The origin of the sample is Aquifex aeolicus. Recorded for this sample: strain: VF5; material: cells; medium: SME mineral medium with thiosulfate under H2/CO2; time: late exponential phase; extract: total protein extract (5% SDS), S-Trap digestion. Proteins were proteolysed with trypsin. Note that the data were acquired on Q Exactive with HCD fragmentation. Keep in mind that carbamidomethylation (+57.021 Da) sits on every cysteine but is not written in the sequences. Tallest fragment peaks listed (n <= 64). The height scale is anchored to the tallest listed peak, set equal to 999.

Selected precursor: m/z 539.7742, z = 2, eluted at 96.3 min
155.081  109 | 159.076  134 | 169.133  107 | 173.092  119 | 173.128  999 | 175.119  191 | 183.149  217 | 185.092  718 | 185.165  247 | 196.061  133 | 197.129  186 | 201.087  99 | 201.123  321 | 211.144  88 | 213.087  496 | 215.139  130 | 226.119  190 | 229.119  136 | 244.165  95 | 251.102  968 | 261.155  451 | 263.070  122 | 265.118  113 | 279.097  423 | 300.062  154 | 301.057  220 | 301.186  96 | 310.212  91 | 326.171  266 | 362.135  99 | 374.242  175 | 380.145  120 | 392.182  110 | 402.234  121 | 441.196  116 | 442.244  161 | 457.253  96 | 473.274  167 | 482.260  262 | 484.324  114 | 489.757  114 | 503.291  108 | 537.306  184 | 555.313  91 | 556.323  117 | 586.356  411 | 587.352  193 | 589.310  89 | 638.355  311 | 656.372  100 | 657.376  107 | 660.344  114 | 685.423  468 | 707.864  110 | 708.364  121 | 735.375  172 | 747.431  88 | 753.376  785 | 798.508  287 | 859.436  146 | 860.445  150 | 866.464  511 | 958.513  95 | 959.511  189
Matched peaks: 261.155 is y2, 374.242 is y3, 537.306 is y4, 638.355 is y5, 753.376 is y6, 866.464 is y7, 482.260 is y8++, 213.087 is b2, 326.171 is b3, 441.196 is b4, 735.375 is y6-H2O, 185.092 is a2, 362.135 is int. DTY-H2O, 380.145 is int. DTY
Candidate sequences:
1) DPLDTYLNK: confident
Formula: C48H75N11O17 | Theoretical neutral mass: 1077.5342 Da | Explained intensity: 33% | Bond coverage: 7 of 8 | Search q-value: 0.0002 | Protein match: Pyruvate carboxylase n-terminal domain (pycB, O67483) | Protein positions: 54-62 | Species: Aquifex aeolicus | Measured neutral mass: 1077.534 Da | Residues the ladder does not order: N8-K9